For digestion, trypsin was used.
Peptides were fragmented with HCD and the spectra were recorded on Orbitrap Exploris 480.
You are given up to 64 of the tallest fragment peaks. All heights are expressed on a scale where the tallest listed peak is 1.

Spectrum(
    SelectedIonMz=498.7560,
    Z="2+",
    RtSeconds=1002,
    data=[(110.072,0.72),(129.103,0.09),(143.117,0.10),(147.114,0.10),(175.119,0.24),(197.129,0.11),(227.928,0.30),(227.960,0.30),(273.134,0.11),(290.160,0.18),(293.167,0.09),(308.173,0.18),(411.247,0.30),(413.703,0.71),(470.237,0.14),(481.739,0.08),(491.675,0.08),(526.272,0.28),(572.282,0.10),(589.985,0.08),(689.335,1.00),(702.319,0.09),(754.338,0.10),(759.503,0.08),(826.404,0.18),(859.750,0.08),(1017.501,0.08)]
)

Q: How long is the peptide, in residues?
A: 8 residues.

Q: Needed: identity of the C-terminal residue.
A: Arginine, R.

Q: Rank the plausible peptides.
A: GLHYDVHR
Certainty: firm

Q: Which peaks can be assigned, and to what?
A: y5 689.34 | immonium H 110.07 | y6²⁺ 413.70 | y3 411.25 | y4 526.27 | y1 175.12 | b3-H2O 290.16 | b3 308.17 | y6 826.40 | y7²⁺ 470.24 | a2 143.12